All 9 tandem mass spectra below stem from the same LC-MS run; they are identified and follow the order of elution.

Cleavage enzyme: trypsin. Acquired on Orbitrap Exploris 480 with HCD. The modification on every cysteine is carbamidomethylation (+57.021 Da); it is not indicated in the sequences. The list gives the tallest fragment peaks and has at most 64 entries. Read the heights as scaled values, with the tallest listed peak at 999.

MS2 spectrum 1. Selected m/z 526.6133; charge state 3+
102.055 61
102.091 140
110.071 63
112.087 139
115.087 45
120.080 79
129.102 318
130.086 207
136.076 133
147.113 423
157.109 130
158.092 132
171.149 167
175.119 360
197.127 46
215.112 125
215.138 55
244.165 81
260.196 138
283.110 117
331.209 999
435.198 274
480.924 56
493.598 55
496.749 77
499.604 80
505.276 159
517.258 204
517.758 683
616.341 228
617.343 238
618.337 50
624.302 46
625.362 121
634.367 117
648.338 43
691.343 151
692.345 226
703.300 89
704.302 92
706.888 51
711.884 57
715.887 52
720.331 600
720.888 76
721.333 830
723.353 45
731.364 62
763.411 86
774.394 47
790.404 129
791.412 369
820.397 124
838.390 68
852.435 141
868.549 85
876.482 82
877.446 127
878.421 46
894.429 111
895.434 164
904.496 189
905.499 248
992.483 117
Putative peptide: M(ox)YGDVVVRPVDRR
How sure: high
Mass error: +2.3 ppm | Bond coverage: 5 of 12 | Order not fixed by the main ion series: G3-P9, V10-D11
Interpreted peaks: 175.12 y1 | 517.26 b9²⁺ | 505.28 precursor-CH4SO³⁺ | 112.09 R-NH3 immonium | 136.08 Y immonium | 158.09 y1-NH3 | 157.11 y1-H2O | 215.11 y3-NH3²⁺ | 625.36 y11-H2O²⁺ | 283.11 a2 | 634.37 y11²⁺ | 715.89 y12²⁺ | 706.89 y12-H2O²⁺ | 624.30 b11²⁺
Likely interfering peptide: RYDLGDVGR [z=2] - 331.21 y3 | 435.20 b3 | 616.34 y6 | 720.33 b6 | 731.36 y7 | 894.43 y8

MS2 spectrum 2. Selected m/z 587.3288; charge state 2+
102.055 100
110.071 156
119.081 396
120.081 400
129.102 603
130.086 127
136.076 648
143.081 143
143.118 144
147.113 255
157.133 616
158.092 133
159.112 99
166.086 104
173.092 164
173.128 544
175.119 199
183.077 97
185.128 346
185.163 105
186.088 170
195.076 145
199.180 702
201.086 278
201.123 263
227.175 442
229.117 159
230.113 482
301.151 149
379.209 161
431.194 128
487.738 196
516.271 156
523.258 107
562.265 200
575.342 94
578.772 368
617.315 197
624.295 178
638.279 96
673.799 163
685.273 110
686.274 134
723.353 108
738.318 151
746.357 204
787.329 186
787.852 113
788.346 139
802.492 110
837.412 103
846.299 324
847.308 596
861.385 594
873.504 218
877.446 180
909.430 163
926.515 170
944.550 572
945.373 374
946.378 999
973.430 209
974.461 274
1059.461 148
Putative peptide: TQAANIETVVK
How sure: high
Mass error: +2.5 ppm | Bond coverage: 4 of 10 | Order not fixed by the main ion series: T1-Q2, A4-I6, E7-V10
Interpreted peaks: 129.10 y1-H2O | 230.11 b2 | 147.11 y1 | 873.50 y8 | 301.15 b3 | 130.09 y1-NH3 | 102.06 E immonium | 575.34 y5

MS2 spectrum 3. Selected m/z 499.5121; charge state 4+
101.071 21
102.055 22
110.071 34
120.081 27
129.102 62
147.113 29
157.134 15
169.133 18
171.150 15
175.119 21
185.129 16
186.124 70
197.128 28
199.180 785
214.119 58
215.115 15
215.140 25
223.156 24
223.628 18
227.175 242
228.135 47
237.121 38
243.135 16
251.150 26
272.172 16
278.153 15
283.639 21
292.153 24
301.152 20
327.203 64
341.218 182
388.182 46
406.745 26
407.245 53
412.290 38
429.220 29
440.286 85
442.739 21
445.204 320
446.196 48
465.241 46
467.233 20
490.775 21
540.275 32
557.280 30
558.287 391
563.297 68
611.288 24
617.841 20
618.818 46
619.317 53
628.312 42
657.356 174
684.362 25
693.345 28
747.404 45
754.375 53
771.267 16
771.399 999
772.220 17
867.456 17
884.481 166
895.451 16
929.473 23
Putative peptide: SRGQQAIEPVHVMQGVMK
How sure: high
Mass error: +0.2 ppm | Bond coverage: 9 of 17 | Order not fixed by the main ion series: S1-Q4, I7-E8, P9-V10, H11-V12, M13-G15
Interpreted peaks: 563.30 y10²⁺ | 129.10 y1-H2O | 619.32 y11-NH3²⁺ | 465.24 y8²⁺ | 618.82 y11-H2O²⁺ | 628.31 b6 | 110.07 H immonium | 540.28 b15³⁺ | 557.28 b5 | 147.11 y1 | 429.22 b4 | 693.35 y6 | 684.36 y12²⁺ | 611.29 b6-NH3 | 929.47 y8 | 102.06 E immonium | 101.07 Q immonium | 867.46 y16-H2O²⁺ | 278.15 y2 | 215.12 b4²⁺

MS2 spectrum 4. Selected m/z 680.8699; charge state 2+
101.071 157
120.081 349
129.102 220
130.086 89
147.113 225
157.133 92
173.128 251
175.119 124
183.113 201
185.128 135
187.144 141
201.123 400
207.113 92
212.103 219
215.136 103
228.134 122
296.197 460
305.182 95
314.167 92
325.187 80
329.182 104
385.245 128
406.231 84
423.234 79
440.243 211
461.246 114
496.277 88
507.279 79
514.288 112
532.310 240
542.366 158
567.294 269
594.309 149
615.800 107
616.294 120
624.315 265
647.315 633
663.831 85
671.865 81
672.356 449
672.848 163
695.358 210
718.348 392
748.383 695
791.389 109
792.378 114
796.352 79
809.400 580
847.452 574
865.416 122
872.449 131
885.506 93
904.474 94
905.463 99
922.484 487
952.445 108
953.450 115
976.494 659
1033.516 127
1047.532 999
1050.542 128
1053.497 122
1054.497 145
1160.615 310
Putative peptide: VTIAEVTDGTGAVK
How sure: very high
Mass error: +0.5 ppm | Bond coverage: 7 of 13 | Order not fixed by the main ion series: V1-T2, T7-D8, G9-V13
Interpreted peaks: 1047.53 y11 | 748.38 y8 | 976.49 y10 | 847.45 y9 | 296.20 b3-H2O | 672.36 precursor-NH3²⁺ | 201.12 b2 | 1160.62 y12 | 173.13 a2 | 532.31 y6 | 147.11 y1 | 129.10 y1-H2O | 183.11 b2-H2O | 185.13 int. IA | 385.25 b4 | 228.13 int. GAV | 514.29 b5 | 329.18 int. TGAV | 157.13 int. IA-CO | 130.09 y1-NH3 | 496.28 b5-H2O | 671.87 precursor-H2O²⁺
Likely interfering peptide: GTQTEKNLLTSFAGESQAR [z=3] - 175.12 y1 | 461.25 y4 | 718.35 y7 | 865.42 y8 | 872.45 b8 | 952.45 y9 | 1053.50 y10

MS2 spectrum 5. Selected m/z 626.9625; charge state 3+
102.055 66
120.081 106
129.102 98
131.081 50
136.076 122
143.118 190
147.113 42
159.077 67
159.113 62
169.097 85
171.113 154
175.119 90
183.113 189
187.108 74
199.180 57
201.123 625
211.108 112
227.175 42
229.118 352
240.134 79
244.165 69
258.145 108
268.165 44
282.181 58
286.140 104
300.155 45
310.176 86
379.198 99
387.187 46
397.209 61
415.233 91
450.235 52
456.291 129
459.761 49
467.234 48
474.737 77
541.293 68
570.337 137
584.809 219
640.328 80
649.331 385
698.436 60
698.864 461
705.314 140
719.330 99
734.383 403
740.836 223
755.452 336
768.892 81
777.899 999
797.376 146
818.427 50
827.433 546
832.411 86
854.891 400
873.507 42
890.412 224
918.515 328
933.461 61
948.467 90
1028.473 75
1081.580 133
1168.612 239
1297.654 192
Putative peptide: VADLAIRPCIGCMSCR
How sure: high
Mass error: -4.0 ppm | Bond coverage: 6 of 15 | Order not fixed by the main ion series: I6-C15
Interpreted peaks: 854.89 y14²⁺ | 890.41 y15²⁺ | 740.84 y12²⁺ | 143.12 a2 | 171.11 b2 | 797.38 y13²⁺ | 705.31 y11²⁺ | 258.15 a3 | 286.14 b3 | 175.12 y1

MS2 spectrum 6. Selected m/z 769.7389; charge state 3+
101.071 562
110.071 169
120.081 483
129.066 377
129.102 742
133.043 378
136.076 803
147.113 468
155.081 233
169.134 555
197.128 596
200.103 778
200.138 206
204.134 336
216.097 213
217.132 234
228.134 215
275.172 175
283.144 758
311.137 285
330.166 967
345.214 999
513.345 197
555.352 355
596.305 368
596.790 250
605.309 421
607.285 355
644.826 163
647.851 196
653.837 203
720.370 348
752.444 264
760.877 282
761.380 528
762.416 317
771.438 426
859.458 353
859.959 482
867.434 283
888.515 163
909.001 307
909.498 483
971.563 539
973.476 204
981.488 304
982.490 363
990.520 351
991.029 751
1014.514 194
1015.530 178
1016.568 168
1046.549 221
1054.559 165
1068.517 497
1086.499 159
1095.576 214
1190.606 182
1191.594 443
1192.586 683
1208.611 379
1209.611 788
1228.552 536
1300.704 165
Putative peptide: GAAQYVSNTTEKNQFLPIPTK
How sure: high
Mass error: +1.8 ppm | Bond coverage: 8 of 20 | Order not fixed by the main ion series: G1-A2, S7-L16, P17-I18, P19-T20
Interpreted peaks: 345.21 y3 | 136.08 Y immonium | 200.10 b3 | 991.03 y17²⁺ M+1 | 129.10 y1-H2O | 101.07 a2 | 120.08 F immonium | 909.50 y16²⁺ M+1 | 859.96 y15²⁺ M+1 | 147.11 y1 | 129.07 b2 | 555.35 y5 | 859.46 y15²⁺ | 990.52 y17²⁺ | 909.00 y16²⁺ | 311.14 b4-NH3 | 973.48 b18-NH3²⁺ | 1054.56 y18²⁺
Likely interfering peptide: FYCSNFLCTAGAK [z=2] - 275.17 y3 | 607.29 y6 | 720.37 y7 | 867.43 y8 | 981.49 y9 | 1068.52 y10 | 1228.55 y11

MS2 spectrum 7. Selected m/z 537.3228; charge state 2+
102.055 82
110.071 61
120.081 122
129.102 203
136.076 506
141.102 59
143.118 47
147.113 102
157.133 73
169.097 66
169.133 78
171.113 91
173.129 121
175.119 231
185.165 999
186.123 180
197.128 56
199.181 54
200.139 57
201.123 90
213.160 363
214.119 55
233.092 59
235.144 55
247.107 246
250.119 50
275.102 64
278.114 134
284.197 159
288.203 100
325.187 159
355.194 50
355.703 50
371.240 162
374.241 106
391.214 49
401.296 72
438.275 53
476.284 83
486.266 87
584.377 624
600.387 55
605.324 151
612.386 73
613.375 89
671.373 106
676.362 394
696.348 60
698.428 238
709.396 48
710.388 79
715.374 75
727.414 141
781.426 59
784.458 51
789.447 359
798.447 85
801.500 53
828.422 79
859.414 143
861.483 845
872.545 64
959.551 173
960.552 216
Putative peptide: LVYNPLNIK
How sure: very high
Mass error: +2.8 ppm | Bond coverage: 5 of 8 | Order not fixed by the main ion series: Y3-N4, P5-L6, N7-I8
Interpreted peaks: 185.17 a2 | 861.48 y7 | 584.38 y5 | 136.08 Y immonium | 213.16 b2 | 960.55 y8 | 129.10 y1-H2O | 325.19 int. NPL | 278.11 int. YN | 374.24 y3 | 147.11 y1 | 438.28 int. PLNI | 250.12 int. YN-CO
Likely interfering peptide: IGILAESLTR [z=2] - 171.11 b2 | 175.12 y1 | 284.20 b3 | 476.28 y4 | 605.32 y5 | 676.36 y6 | 789.45 y7 | 959.55 y9

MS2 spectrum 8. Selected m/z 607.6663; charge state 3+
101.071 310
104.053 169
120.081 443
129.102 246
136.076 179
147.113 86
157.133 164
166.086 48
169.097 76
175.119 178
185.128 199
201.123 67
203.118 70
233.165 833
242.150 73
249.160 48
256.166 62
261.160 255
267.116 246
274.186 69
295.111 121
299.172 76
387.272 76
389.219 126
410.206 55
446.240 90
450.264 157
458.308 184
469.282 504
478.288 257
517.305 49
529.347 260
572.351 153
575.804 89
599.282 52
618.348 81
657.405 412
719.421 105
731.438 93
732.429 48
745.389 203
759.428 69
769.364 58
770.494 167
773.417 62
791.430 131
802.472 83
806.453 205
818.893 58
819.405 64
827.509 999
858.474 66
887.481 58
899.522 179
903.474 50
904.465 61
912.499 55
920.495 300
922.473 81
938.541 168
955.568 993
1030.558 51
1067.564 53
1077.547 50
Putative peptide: EGVKLTYMPAITEAVAK
How sure: high
Mass error: +0.9 ppm | Bond coverage: 7 of 16 | Order not fixed by the main ion series: E1-Y7, E13-A16
Interpreted peaks: 129.10 y1-H2O | 136.08 Y immonium | 899.52 y9 | 104.05 M immonium | 450.26 y9²⁺ | 791.43 b7 | 731.44 y7 | 147.11 y1 | 802.47 y8 | 618.35 y6 | 922.47 b8 | 759.43 y14-H2O²⁺ | 201.12 y2-NH3 | 773.42 b7-H2O | 904.47 b8-H2O | 1030.56 y10 | 517.31 y5
Likely interfering peptide: FIQGLQAALVR [z=2] - 175.12 y1 | 261.16 b2 | 274.19 y2 | 387.27 y3 | 389.22 b3 | 446.24 b4 | 458.31 y4 | 529.35 y5 | 657.41 y6 | 770.49 y7 | 827.51 y8 | 955.57 y9

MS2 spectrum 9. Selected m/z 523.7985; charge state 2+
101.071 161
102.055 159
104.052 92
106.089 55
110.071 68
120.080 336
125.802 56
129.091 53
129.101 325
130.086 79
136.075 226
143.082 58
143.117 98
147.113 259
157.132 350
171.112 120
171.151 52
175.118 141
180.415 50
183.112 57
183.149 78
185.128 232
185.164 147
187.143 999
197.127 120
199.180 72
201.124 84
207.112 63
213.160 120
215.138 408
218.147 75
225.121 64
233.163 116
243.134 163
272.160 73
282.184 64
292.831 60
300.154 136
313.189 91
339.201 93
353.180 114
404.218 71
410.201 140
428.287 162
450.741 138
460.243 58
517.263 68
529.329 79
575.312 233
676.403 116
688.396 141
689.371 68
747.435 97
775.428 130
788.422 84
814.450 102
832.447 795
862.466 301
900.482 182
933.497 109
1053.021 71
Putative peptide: LADAFTPLAK
How sure: very high
Mass error: +1.6 ppm | Bond coverage: 8 of 9 | Order not fixed by the main ion series: P7-L8
Interpreted peaks: 157.13 a2 | 120.08 F immonium | 129.10 y1-H2O | 862.47 y8 | 147.11 y1 | 185.13 b2 | 900.48 b9 | 428.29 y4 | 300.15 b3 | 676.40 y6 | 353.18 b4-H2O | 933.50 y9 | 747.44 y7 | 201.12 y2-NH3 | 130.09 y1-NH3 | 529.33 y5 | 218.15 y2 | 272.16 a3